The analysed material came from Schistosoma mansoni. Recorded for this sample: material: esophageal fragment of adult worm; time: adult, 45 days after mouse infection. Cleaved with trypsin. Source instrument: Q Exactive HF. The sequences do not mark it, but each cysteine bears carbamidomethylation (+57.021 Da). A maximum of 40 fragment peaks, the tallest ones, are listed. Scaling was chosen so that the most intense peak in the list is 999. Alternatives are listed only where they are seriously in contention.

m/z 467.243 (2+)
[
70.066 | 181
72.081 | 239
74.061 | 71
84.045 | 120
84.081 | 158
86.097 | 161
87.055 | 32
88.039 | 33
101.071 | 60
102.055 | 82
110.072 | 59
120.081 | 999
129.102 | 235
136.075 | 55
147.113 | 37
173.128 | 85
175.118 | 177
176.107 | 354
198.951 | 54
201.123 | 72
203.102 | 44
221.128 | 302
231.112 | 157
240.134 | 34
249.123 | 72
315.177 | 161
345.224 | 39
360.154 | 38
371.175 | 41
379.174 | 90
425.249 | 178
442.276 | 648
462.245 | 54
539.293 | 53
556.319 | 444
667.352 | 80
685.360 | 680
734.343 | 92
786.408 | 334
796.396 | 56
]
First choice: FTENPGLR (prob. 99%)
PTMs: none | Share of listed intensity explained: 71% | Neutral mass: 932.471 Da
Fragment matches: 70.07: imm. P; 74.06: imm. T; 84.05: imm. E-H2O; 86.10: imm. L/I; 87.06: imm. N; 102.06: imm. E; 120.08: imm. F; 175.12: y1; 221.13: a2; 231.11: b2-H2O; 249.12: b2; 345.22: y3; 360.15: b3-H2O; 425.25: y4-NH3; 442.28: y4; 539.29: y5-NH3; 556.32: y5; 667.35: y6-H2O; 685.36: y6; 786.41: y7